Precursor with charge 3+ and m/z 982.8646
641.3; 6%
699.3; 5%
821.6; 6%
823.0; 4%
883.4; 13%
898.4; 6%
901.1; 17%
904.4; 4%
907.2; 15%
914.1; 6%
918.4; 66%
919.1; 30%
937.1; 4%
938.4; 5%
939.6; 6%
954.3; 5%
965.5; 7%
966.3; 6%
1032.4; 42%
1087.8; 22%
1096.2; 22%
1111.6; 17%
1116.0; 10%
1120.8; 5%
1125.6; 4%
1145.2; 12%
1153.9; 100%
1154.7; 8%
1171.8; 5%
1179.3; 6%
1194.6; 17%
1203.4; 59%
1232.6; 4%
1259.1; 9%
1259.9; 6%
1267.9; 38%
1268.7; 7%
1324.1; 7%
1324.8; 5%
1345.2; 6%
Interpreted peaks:
641.3: b6
883.4: y25+++
901.1: y26-H2O+++
907.2: y26+++
918.4: y18++
1032.4: y20++
1096.2: y21++
1111.6: b10
1153.9: y22++
1194.6: y23-H2O++ or y23-NH3++
1203.4: y23++
1259.1: y24-H2O++ or y24-NH3++
1267.9: y24++
1324.1: y25++
Best hit: DIALEVDQNIPAADLLSTIHAHGGNILK[+8.0142]
Probability correct: 90%
Also possible: none in contention
Calculated mass: 2945.5702 Da | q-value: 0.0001 | Measured neutral mass: 2945.572 Da

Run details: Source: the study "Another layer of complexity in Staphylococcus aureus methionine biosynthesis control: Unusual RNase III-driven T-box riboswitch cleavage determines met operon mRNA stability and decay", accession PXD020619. This one is from Staphylococcus aureus subsp. aureus str. Newman. Protease: trypsin. Peptides were fragmented with CID. Fragment tolerance: 0.5 m/z.